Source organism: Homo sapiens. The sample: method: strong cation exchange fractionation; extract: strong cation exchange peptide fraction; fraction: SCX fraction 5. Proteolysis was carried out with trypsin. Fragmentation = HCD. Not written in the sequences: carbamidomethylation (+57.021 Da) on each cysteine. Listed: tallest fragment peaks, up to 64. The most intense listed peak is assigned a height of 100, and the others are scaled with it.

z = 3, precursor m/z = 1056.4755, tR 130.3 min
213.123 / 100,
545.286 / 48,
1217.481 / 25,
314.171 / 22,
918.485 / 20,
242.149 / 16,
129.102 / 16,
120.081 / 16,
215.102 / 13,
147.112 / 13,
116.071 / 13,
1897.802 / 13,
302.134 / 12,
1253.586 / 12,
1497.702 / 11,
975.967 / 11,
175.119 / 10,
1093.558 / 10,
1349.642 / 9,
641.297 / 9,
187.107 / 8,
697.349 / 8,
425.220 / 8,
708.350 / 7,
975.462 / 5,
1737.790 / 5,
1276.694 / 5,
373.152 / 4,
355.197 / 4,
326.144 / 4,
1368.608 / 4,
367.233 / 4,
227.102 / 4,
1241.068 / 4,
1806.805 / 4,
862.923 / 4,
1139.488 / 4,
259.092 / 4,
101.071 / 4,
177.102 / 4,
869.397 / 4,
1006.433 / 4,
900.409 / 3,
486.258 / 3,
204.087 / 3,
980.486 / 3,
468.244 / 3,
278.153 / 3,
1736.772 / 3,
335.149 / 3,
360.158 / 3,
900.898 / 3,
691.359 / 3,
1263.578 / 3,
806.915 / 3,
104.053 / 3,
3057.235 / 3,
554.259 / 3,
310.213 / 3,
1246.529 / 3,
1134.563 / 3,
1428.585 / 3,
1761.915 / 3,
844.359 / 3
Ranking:
1) GFSEEHNTWEPEKN[+0.9840]LDCPELISEFMK (medium)
2) GFSEEHNTWEPEKNLDCPELISEFMK picked at isotope +1 (very low)
Protein match: Chromobox protein homolog 5 (CBX5, P45973)
Protein positions: 43-68
Taxon: Homo sapiens
Peak identities, assuming the first: 104.053 [imm(M)], 120.081 [imm(F)], 129.102 [y1-H2O], 147.112 [y1], 177.102 [a2], 278.153 [y2], 355.197 [internal-PEK], 425.220 [y3], 486.258 [internal-EKN[+0.9840]L], 554.259 [y4], 641.297 [y5], 862.923 [y14++], 975.967 [y16++], 1093.558 [y9], 1217.481 [b10], 1241.068 [y20++], 1253.586 [y10], 1368.608 [y11], 1897.802 [b16-NH3]